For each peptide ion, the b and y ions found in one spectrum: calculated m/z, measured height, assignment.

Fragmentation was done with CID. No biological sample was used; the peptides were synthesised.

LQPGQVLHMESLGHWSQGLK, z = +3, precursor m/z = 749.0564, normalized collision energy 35
242.1499 = 2 "b2"
260.1969 = 1 "y2"
317.2183 = 1 "y3"
339.2027 = 1 "b3"
396.2242 = 1 "b4"
428.2272 = 1 "y7++"
437.2507 = 1 "b8++"
445.2769 = 1 "y4"
456.7379 = 1 "y8++"
513.2800 = 1 "y9++"
524.2827 = 1 "b5"
532.3090 = 1 "y5"
556.7960 = 1 "y10++"
567.2922 = 1 "b10++"
610.8082 = 1 "b11++"
621.3173 = 1 "y11++"
623.3511 = 1 "b6"
667.3503 = 1 "b12++"
686.8375 = 1 "y12++"
695.8610 = 1 "b13++"
718.3882 = 1 "y6"
736.4352 = 1 "b7"
755.3670 = 1 "y13++"
764.3904 = 1 "b14++"
811.9090 = 1 "y14++"
855.4471 = 1 "y7"
857.4301 = 1 "b15++"
861.4432 = 1 "y15++"
873.4941 = 1 "b8"
900.9462 = 1 "b16++"
912.4686 = 1 "y8"
925.4725 = 1 "y16++"
953.9833 = 1 "y17++"
964.9754 = 1 "b17++"
993.4861 = 2 "b18++"
1002.5096 = 100 "y18++"
1025.5527 = 1 "y9"
1050.0282 = 1 "b19++"
1066.5389 = 1 "y19++"
1112.5847 = 1 "y10"
1133.5771 = 1 "b10"
1220.6093 = 1 "b11"
1241.6273 = 1 "y11"
1333.6932 = 1 "b12"
1372.6678 = 1 "y12"
1390.7147 = 1 "b13"
1509.7267 = 1 "y13"
1622.8108 = 1 "y14"
1721.8792 = 1 "y15"

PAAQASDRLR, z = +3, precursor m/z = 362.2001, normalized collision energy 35
144.6051 = 1 "y2++"
169.0972 = 7 "b2"
175.1190 = 3 "y1"
240.1343 = 2 "b3"
280.1692 = 1 "y4++"
288.2030 = 1 "y2"
323.6852 = 1 "y5++"
368.1928 = 1 "b4"
423.2330 = 4 "y7++"
444.3041 = 6 "y3"
455.7407 = 1 "b9++"
458.7516 = 40 "y8++"
494.2701 = 100 "y9++"
526.2620 = 1 "b6"
559.3311 = 1 "y4"
641.2889 = 1 "b7"
646.3631 = 1 "y5"
717.4002 = 1 "y6"
797.3900 = 1 "b8"
845.4588 = 1 "y7"

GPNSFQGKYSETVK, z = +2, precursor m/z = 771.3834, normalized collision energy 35
246.1812 = 7 "y2"
269.1244 = 4 "b3"
347.2289 = 17 "y3"
356.1565 = 11 "b4"
427.7346 = 4 "y7++"
456.2453 = 11 "y8++"
476.2715 = 11 "y4"
490.2352 = 7 "b9++"
503.2249 = 12 "b5"
533.7513 = 3 "b10++"
563.3035 = 32 "y5"
593.8088 = 6 "y10++"
598.2725 = 14 "b11++"
631.2834 = 33 "b6"
637.3248 = 37 "y11++"
648.7964 = 22 "b12++"
688.3049 = 11 "b7"
694.3463 = 15 "y12++"
698.3306 = 29 "b13++"
726.3668 = 100 "y6"
816.3999 = 22 "b8"
854.4618 = 11 "y7"
911.4833 = 86 "y8"
979.4632 = 15 "b9"
1039.5419 = 56 "y9"
1066.4952 = 22 "b10"
1186.6102 = 29 "y10"
1195.5378 = 26 "b11"
1273.6423 = 19 "y11"
1296.5854 = 16 "b12"
1387.6852 = 8 "y12"
1395.6539 = 30 "b13"

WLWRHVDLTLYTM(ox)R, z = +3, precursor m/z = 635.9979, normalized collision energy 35
212.1047 = 1 "y3++"
293.6363 = 2 "y4++"
300.1707 = 9 "b2"
321.6792 = 1 "b4++"
322.1544 = 4 "y2"
350.1783 = 1 "y5++"
390.2086 = 11 "b5++"
400.7022 = 1 "y6++"
423.2020 = 19 "y3"
439.7428 = 34 "b6++"
457.2442 = 1 "y7++"
486.2500 = 3 "b3"
497.2563 = 36 "b7++"
553.7983 = 73 "b8++"
564.2919 = 6 "y9++"
586.2654 = 89 "y4"
604.3222 = 97 "b9++"
642.3511 = 3 "b4"
660.8642 = 57 "b10++"
699.3494 = 40 "y5"
710.8719 = 4 "y11++"
742.3959 = 22 "b11++"
779.4100 = 15 "b5"
792.9197 = 8 "b12++"
800.3971 = 39 "y6"
803.9116 = 100 "y12++"
860.4536 = 13 "y13++"
866.4374 = 6 "b13++"
878.4784 = 2 "b6"
913.4811 = 22 "y7"
993.5054 = 4 "b7"
1028.5081 = 20 "y8"
1106.5894 = 5 "b8"
1127.5765 = 2 "y9"
1207.6371 = 2 "b9"
1264.6354 = 1 "y10"
1320.7212 = 1 "b10"

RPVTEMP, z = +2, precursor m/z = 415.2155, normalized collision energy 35
116.0706 = 1 "y1"
247.1111 = 7 "y2"
254.1611 = 2 "b2"
292.1635 = 1 "b5++"
353.2296 = 2 "b3"
357.6838 = 18 "b6++"
376.1537 = 1 "y3"
454.2773 = 1 "b4"
477.2014 = 1 "y4"
576.2698 = 1 "y5"
583.3198 = 18 "b5"
673.3225 = 1 "y6"
714.3604 = 100 "b6"

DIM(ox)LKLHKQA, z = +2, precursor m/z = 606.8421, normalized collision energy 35
218.1135 = 11 "y2"
229.1183 = 7 "b2"
309.1700 = 2 "b5++"
346.2085 = 23 "y3"
376.1537 = 26 "b3"
419.2689 = 3 "y7++"
434.2415 = 4 "b7++"
483.2674 = 27 "y4"
489.2378 = 17 "b4"
492.7866 = 39 "y8++"
549.3286 = 44 "y9++"
562.3182 = 100 "b9++"
596.3515 = 18 "y5"
617.3327 = 7 "b5"
724.4464 = 24 "y6"
730.4167 = 23 "b6"
837.5305 = 21 "y7"
867.4757 = 31 "b7"
984.5659 = 12 "y8"
995.5707 = 42 "b8"
1097.6499 = 1 "y9"
1123.6293 = 1 "b9"

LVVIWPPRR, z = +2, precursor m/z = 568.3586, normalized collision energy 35
175.1190 = 12 "y1"
213.1598 = 30 "b2"
263.1664 = 10 "y4++"
312.2282 = 40 "b3"
331.2201 = 3 "y2"
356.2061 = 23 "y5++"
412.7481 = 22 "y6++"
425.3122 = 16 "b4"
428.2728 = 10 "y3"
462.2823 = 31 "y7++"
481.3027 = 4 "b8++"
511.8165 = 12 "y8++"
525.3256 = 100 "y4"
611.3915 = 11 "b5"
708.4443 = 4 "b6"
711.4049 = 41 "y5"
805.4971 = 1 "b7"
824.4890 = 12 "y6"
923.5574 = 6 "y7"
961.5982 = 23 "b8"
1022.6258 = 1 "y8"

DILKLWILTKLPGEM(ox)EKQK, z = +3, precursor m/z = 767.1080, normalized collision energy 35
229.1183 = 3 "b2"
275.1714 = 2 "y2"
292.1943 = 1 "b5++"
340.1758 = 1 "y5++"
342.2024 = 6 "b3"
385.2340 = 2 "b6++"
403.2664 = 3 "y3"
433.2078 = 2 "y7++"
470.2973 = 6 "b4"
481.7342 = 14 "y8++"
498.3181 = 5 "b8++"
532.3090 = 4 "y4"
538.2762 = 8 "y9++"
548.8419 = 4 "b9++"
583.3813 = 11 "b5"
602.3237 = 9 "y10++"
612.8893 = 8 "b10++"
652.8476 = 20 "y11++"
669.4314 = 32 "b11++"
679.3444 = 12 "y5"
709.3896 = 23 "y12++"
746.4685 = 45 "b13++"
769.4607 = 4 "b6"
808.3869 = 6 "y6"
858.9713 = 35 "y14++"
865.4084 = 15 "y7"
882.5447 = 16 "b7"
884.5075 = 11 "b15++"
915.5133 = 43 "y15++"
962.4612 = 100 "y8"
979.5608 = 35 "y16++"
995.6288 = 12 "b8"
1013.0763 = 14 "b17++"
1036.1028 = 13 "y17++"
1075.5452 = 12 "y9"
1077.1056 = 16 "b18++"
1092.6449 = 5 "y18++"
1096.6765 = 11 "b9"
1203.6401 = 3 "y10"
1224.7715 = 7 "b10"
1304.6879 = 2 "y11"
1337.8555 = 6 "b11"
1417.7720 = 1 "y12"
1434.9083 = 1 "b12"
1530.8560 = 1 "y13"
1620.9723 = 1 "b14"
1830.0194 = 1 "y15"

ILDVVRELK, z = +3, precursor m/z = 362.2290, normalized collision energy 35
147.1128 = 1 "y1"
227.1754 = 10 "b2"
260.1969 = 7 "y2"
273.1739 = 1 "y4++"
322.7081 = 1 "y5++"
342.2024 = 1 "b3"
348.7238 = 1 "b6++"
372.2423 = 7 "y6++"
389.2395 = 1 "y3"
413.2451 = 3 "b7++"
429.7558 = 100 "y7++"
441.2708 = 1 "b4"
486.2979 = 85 "y8++"
540.3392 = 1 "b5"
545.3406 = 1 "y4"
644.4090 = 1 "y5"
696.4403 = 1 "b6"
743.4774 = 1 "y6"
825.4828 = 1 "b7"
858.5043 = 1 "y7"

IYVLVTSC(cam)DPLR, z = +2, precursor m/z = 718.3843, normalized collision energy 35
277.1547 = 16 "b2"
288.2030 = 1 "y2"
374.1763 = 1 "y6++"
376.2231 = 24 "b3"
385.2558 = 16 "y3"
424.7002 = 1 "y7++"
474.2344 = 1 "y8++"
489.3072 = 19 "b4"
500.2827 = 18 "y4"
580.3106 = 9 "y10++"
588.3755 = 37 "b5"
660.3134 = 29 "y5"
747.3454 = 46 "y6"
776.4553 = 5 "b7"
848.3931 = 100 "y7"
936.4859 = 7 "b8"
947.4615 = 47 "y8"
1051.5128 = 10 "b9"
1060.5455 = 28 "y9"
1148.5657 = 1 "b10"
1159.6140 = 14 "y10"
1261.6497 = 3 "b11"
1322.6772 = 1 "y11"

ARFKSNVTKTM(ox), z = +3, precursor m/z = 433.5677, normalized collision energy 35
166.0532 = 8 "y1"
188.1106 = 1 "b3++"
198.1016 = 1 "y3++"
228.1455 = 9 "b2"
248.6254 = 1 "y4++"
252.1581 = 2 "b4++"
267.1009 = 16 "y2"
295.6741 = 7 "b5++"
298.1596 = 3 "y5++"
352.6956 = 7 "b6++"
355.1811 = 2 "y6++"
375.2139 = 7 "b3"
395.1959 = 17 "y3"
398.6971 = 3 "y7++"
402.2298 = 11 "b7++"
452.7536 = 7 "b8++"
462.7446 = 1 "y8++"
496.2436 = 100 "y4"
503.3089 = 43 "b4"
516.8011 = 33 "b9++"
536.2788 = 8 "y9++"
567.3250 = 25 "b10++"
590.3409 = 7 "b5"
595.3120 = 27 "y5"
614.3293 = 1 "y10++"
704.3839 = 3 "b6"
709.3549 = 4 "y6"
796.3869 = 2 "y7"
803.4523 = 2 "b7"
904.4999 = 2 "b8"
924.4819 = 1 "y8"
1032.5948 = 1 "b9"

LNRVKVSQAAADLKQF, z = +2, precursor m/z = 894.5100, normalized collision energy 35
294.1448 = 5 "y2"
384.2354 = 8 "b3"
422.2398 = 8 "y3"
432.2347 = 1 "y8++"
463.2825 = 1 "b8++"
483.3038 = 6 "b4"
496.2640 = 1 "y9++"
498.8011 = 3 "b9++"
534.3196 = 1 "b10++"
535.3239 = 24 "y4"
539.7800 = 1 "y10++"
569.8382 = 4 "b11++"
589.3142 = 1 "y11++"
611.3987 = 14 "b5"
627.3517 = 17 "b12++"
650.3508 = 6 "y5"
653.3617 = 1 "y12++"
683.8937 = 21 "b13++"
710.4672 = 19 "b6"
721.3879 = 6 "y6"
747.9412 = 74 "b14++"
792.4250 = 6 "y7"
797.4992 = 7 "b7"
811.9705 = 100 "b15++"
863.4622 = 12 "y8"
925.5578 = 13 "b8"
991.5208 = 2 "y9"
996.5949 = 16 "b9"
1067.6320 = 19 "b10"
1078.5527 = 14 "y10"
1138.6691 = 21 "b11"
1177.6212 = 8 "y11"
1253.6960 = 94 "b12"
1305.7162 = 3 "y12"
1366.7802 = 24 "b13"
1404.7845 = 3 "y13"
1494.8751 = 12 "b14"
1560.8856 = 1 "y14"

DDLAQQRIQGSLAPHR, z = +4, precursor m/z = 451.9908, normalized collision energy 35
137.0817 = 1 "y3+++"
175.1190 = 1 "y1"
205.1190 = 3 "y3++"
227.4661 = 1 "y6+++"
231.0612 = 9 "b2"
240.6375 = 1 "y4++"
289.1595 = 1 "y8+++"
297.1795 = 1 "y5++"
312.1779 = 1 "y2"
326.8542 = 1 "y9+++"
340.6956 = 1 "y6++"
344.1452 = 13 "b3"
369.2063 = 8 "y7++"
378.8879 = 11 "y10+++"
409.2306 = 15 "y3"
414.2039 = 4 "b7++"
415.1823 = 11 "b4"
421.5741 = 31 "y11+++"
433.2356 = 12 "y8++"
464.2603 = 38 "y12+++"
470.7460 = 2 "b8++"
480.2677 = 4 "y4"
487.9393 = 100 "y13+++"
489.7776 = 4 "y9++"
525.6340 = 67 "y14+++"
534.7753 = 2 "b9++"
543.2409 = 2 "b5"
544.2814 = 1 "b15+++"
563.2860 = 1 "b10++"
563.9763 = 3 "y15+++"
567.8282 = 6 "y10++"
593.3518 = 1 "y5"
606.8020 = 1 "b11++"
631.8574 = 4 "y11++"
663.3441 = 2 "b12++"
671.2995 = 1 "b6"
680.3839 = 1 "y6"
695.8867 = 2 "y12++"
698.8626 = 1 "b13++"
731.4053 = 1 "y13++"
737.4053 = 1 "y7"
747.3890 = 1 "b14++"
787.9473 = 1 "y14++"
827.4006 = 1 "b7"
865.4639 = 1 "y8"
940.4847 = 1 "b8"
1068.5432 = 1 "b9"
1212.5967 = 1 "b11"

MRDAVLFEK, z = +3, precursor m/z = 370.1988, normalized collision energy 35
147.1128 = 2 "y1"
202.0916 = 1 "b3++"
212.1155 = 8 "y3++"
237.6101 = 4 "b4++"
268.6576 = 67 "y4++"
276.1554 = 3 "y2"
287.1443 = 49 "b5++"
288.1489 = 4 "b2"
318.1918 = 8 "y5++"
343.6863 = 56 "b6++"
403.1758 = 5 "b3"
417.2206 = 4 "b7++"
423.2238 = 74 "y3"
474.2129 = 30 "b4"
481.7419 = 5 "b8++"
489.2744 = 7 "y8++"
536.3079 = 100 "y4"
573.2814 = 50 "b5"
635.3763 = 2 "y5"
686.3654 = 3 "b6"
706.4134 = 1 "y6"
821.4404 = 1 "y7"